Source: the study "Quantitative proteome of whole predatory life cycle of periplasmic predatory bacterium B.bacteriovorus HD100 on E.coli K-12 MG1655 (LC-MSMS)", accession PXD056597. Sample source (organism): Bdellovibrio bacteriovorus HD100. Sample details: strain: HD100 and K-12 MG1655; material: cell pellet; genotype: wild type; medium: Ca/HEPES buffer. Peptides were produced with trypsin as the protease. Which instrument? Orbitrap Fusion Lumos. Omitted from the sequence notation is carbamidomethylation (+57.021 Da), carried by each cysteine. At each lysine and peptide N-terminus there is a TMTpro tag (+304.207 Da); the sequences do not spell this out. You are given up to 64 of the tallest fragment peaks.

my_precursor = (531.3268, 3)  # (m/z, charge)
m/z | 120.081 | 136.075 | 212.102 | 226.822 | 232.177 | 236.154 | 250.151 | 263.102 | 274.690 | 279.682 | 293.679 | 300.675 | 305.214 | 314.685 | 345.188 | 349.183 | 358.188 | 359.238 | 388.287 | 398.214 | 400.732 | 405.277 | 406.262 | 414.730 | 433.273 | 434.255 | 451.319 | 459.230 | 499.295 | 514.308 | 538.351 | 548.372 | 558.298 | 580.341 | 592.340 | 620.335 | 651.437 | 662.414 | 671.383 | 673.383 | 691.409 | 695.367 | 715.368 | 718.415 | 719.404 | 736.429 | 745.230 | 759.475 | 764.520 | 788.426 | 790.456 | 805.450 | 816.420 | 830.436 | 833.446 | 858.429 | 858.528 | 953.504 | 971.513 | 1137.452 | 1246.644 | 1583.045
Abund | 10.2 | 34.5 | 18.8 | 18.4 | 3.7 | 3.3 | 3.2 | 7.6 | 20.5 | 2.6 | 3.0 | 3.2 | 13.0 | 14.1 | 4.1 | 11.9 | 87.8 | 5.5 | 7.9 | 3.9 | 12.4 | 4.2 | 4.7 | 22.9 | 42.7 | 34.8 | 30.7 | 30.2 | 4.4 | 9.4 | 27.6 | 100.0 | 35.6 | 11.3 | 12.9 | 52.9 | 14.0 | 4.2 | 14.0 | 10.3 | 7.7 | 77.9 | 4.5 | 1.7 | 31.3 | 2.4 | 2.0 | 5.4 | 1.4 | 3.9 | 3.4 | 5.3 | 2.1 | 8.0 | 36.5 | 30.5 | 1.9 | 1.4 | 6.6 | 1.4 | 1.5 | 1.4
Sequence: GHTDLLISK, 99%
Formula: C59[13C]14H124N14[15N]4O20
Monoisotopic mass: 1590.9590 Da
Mass error: -0.3 ppm
Cleavages seen: 7 of 8
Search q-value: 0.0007
Protein: Dihydrolipoyl dehydrogenase (pdhD, Q6MPR7)
Location: 370-378
Organism: Bdellovibrio bacteriovorus
Neutral mass: 1590.959 Da
Ion assignments: 250.151: b2++, 300.675: b3++, 305.214: tag ion, 349.183: b4-H2O++, 358.188: b4++, 414.730: b5++, 451.319: y1, 499.295: b2, 538.351: y2, 651.437: y3, 715.368: b4, 764.520: y4